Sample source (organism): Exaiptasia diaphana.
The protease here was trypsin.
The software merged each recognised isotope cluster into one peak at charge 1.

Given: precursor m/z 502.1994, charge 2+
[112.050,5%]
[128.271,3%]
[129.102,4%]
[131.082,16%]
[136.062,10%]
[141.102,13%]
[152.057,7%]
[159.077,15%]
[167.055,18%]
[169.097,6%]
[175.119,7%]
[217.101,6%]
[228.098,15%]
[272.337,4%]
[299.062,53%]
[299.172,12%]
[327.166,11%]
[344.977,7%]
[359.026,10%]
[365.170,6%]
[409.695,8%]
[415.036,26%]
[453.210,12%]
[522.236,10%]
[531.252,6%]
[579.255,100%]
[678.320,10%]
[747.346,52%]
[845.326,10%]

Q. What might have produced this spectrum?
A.
  SAS(+79.97)VGSMER | secure, 99%

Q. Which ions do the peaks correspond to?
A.
- 131.082: a2
- 159.077: b2
- 175.119: y1
- 228.098: b3-H3PO4
- 327.166: b4-H3PO4
- 409.695: y8-H3PO4++
- 453.210: prec-H3PO4++
- 522.236: y4
- 579.255: y5
- 678.320: y6
- 747.346: y7-H3PO4
- 845.326: y7

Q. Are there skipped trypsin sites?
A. No missed sites.

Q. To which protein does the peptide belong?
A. Uncharacterized protein (A0A913YIW3), residues 1038 to 1046.

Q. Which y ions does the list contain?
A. y1, y4, y5, y6 and y7.